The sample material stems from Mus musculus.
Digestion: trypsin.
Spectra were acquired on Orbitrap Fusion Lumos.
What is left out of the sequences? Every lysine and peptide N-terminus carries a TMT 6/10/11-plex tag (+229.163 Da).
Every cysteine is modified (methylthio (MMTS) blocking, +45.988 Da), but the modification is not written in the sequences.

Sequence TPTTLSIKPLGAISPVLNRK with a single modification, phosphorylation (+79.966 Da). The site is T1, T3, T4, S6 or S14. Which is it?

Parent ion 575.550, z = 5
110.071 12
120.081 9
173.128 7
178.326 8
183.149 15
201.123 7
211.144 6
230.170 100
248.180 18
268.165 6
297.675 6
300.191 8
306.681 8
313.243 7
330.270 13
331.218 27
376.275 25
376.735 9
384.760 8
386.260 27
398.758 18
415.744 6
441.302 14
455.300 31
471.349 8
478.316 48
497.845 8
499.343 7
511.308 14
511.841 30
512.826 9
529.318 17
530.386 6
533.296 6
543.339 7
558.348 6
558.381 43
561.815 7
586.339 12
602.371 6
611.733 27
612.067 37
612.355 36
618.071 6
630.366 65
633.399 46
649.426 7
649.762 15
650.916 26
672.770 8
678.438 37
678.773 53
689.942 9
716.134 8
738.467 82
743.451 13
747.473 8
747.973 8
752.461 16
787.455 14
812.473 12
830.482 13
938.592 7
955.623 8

Supporting ion data: y7++ at 561.815, b8++ at 650.916 and b6 at 830.482. Fit: S14, not S6. b4 at 630.366, b8++ at 650.916 and b5 at 743.451 will fit S14 but will not fit T4. Take b3 at 529.318, b4 at 630.366 and b8++ at 650.916: this evidence fits S14 and not T3. site: S14 | peptide: TPTTLSIKPLGAIS(ph)PVLNRK.

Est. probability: 0.99
What each peak is: y1 376.275 | y6 955.623 | y6++ 478.316 | y7++ 561.815 | y12++ 787.455 | b1 331.218 | b3 529.318 | b4 630.366 | b5 743.451 | b6 830.482 | b8++ 650.916 | y6-NH3 938.592 | y7-H3PO4++ 512.826 | y10-H3PO4++ 633.399 | y11-H3PO4++ 689.942 | y12-H3PO4++ 738.467 | b3-H2O 511.308 | b4-H2O 612.355 | b6-H2O 812.473 | b10-NH3++ 747.473 | a4 602.371 | int. LS-CO 173.128 | int. PL-CO 183.149 | int. LS 201.123 | int. PL 211.144 | int. PLG 268.165 | int. IK 471.349 | int. SIK 558.381 | whole tag 230.170 | b10-NH3++ isotope 747.973